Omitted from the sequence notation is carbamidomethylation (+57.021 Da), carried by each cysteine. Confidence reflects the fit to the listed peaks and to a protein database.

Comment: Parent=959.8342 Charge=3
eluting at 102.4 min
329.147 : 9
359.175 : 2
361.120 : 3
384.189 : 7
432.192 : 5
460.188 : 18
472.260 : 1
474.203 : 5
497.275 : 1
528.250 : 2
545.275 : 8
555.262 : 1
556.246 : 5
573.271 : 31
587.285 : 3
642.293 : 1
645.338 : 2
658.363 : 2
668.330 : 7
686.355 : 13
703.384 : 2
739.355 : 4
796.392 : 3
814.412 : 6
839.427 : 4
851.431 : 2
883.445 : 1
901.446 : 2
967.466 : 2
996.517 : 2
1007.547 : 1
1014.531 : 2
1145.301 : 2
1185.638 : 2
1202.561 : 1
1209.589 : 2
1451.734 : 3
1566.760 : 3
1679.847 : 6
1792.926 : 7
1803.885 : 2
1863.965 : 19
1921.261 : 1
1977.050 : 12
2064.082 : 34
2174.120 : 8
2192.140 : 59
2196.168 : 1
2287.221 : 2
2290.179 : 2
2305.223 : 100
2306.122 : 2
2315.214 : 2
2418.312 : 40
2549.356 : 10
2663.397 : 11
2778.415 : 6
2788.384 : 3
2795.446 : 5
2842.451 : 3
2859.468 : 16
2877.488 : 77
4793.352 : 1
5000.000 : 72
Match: VDNMIIQSIALLDQLDKDINTFAMR
Assignment confidence: 0.99
Chemical formula: C125H209N33O40S2
Calculated monoisotopic mass: 2876.4776 Da
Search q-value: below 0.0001
Order not fixed by the main ion series: Q14-K17, D18-I19, N20-R25
Labelled peaks: 739.355 is y6, 967.466 is y8, 1451.734 is y12, 1566.760 is y13, 1679.847 is y14, 1792.926 is y15, 1863.965 is y16, 1977.050 is y17, 2064.082 is y18, 2192.140 is y19, 2305.223 is y20, 2418.312 is y21, 2549.356 is y22, 2663.397 is y23, 2778.415 is y24, 329.147 is b3, 460.188 is b4, 573.271 is b5, 686.355 is b6, 814.412 is b7, 901.446 is b8, 1014.531 is b9, 2174.120 is y19-H2O, 2287.221 is y20-H2O, 555.262 is b5-H2O, 556.246 is b5-NH3, 996.517 is b9-H2O, 432.192 is a4, 545.275 is a5, 658.363 is a6, 2877.488 is precursor, 359.175 is int(NMI), 361.120 is int(DNM), 472.260 is int(NMII), 474.203 is int(DNMI)

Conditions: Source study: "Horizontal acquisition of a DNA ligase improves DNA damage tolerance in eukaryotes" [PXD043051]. The sample derives from Adineta vaga. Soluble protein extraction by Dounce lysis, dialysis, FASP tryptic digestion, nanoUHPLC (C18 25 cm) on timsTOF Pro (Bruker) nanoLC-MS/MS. Sample details: material: whole animal soluble protein extract. Proteolysis: trypsin. The instrument used was timsTOF Pro.